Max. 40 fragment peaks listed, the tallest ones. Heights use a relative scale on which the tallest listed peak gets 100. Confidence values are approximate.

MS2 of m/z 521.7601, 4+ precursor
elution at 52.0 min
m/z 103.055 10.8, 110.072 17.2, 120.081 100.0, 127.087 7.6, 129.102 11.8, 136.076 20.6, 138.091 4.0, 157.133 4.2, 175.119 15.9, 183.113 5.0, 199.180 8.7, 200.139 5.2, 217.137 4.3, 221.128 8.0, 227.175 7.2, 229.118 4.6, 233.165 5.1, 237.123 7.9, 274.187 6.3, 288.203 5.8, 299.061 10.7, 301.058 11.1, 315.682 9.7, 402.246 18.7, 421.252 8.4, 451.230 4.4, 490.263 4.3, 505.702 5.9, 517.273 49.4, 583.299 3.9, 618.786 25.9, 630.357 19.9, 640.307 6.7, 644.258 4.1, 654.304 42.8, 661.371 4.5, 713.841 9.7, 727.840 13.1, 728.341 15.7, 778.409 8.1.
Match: LLTHDHPSYGDAFLDNIR
Reliability: very high, 99%
Modifications: none | Formula: C93H138N26O29 | Precursor error: -0.5 ppm | Intensity explained: 71% | Cleavages seen: 9 of 17 | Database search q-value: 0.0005 | Measured neutral mass: 2083.011 Da
Ion assignments:
175.119,y1+ +R
288.203,y2+ +I
402.246,y3+ +N
517.273,y4+ +D
630.357,y5+ +L
315.682,y5++
227.175,b2+ +LL
451.230,b8++
618.786,b11++ +YGD
654.304,b12++ +A
727.840,b13++ +F
199.180,a2+
229.118,internal-LD
110.072,immonium H
120.081,immonium F
136.076,immonium Y
728.341,b13++ M+1

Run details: The sample is from Bacillus subtilis subsp. subtilis str. 168. Recorded for this sample: strain: 168; material: cell debris (insoluble fraction); treatment: in-cell crosslinking with DSSO; fraction: SCX 14. Digested with trypsin. Recorded on Q Exactive HF.